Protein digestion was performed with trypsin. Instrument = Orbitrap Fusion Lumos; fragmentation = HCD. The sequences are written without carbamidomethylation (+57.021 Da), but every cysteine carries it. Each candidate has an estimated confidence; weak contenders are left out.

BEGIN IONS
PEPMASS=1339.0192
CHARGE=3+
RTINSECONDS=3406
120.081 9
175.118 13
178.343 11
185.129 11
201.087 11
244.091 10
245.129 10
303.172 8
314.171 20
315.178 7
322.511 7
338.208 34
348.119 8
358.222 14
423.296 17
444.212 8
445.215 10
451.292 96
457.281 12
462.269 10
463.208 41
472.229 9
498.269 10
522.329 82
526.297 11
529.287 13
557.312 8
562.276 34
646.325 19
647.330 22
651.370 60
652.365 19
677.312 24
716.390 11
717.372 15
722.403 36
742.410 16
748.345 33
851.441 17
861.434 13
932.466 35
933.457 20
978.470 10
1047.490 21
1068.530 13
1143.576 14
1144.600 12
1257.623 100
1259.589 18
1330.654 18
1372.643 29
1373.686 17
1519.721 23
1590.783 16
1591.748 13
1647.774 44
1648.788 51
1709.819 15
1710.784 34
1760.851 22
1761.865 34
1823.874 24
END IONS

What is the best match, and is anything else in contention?
* (pyro)-QIILAEAEGSVPFLVSATSGTTVLGAFDPLDAIADVCQR 99%

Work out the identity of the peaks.
120.081 is imm(F), 175.118 is y1, 185.129 is internal LA, 201.087 is internal AE, 245.129 is internal PF, 303.172 is y2, 314.171 is internal LAE, 338.208 is b3, 423.296 is a4, 451.292 is b4, 457.281 is internal VPFL, 463.208 is y3, 522.329 is b5, 562.276 is y4, 651.370 is b6, 677.312 is y5, 722.403 is b7, 748.345 is y6, 851.441 is b8, 861.434 is y7, 932.466 is y8, 978.470 is b10-NH3, 1047.490 is y9, 1257.623 is y11, 1330.654 is y26-NH3^2, 1372.643 is y12, 1519.721 is y13, 1590.783 is y14, 1647.774 is y15, 1648.788 is y15 iso1, 1760.851 is y16, 1761.865 is y16 iso1

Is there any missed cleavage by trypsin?
None.

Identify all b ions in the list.
b3, b4, b5, b6, b7 and b8.

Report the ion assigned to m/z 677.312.
Assignment for m/z 677.312: y5, i.e. the last 5 residues (DVCQR), charge 1+.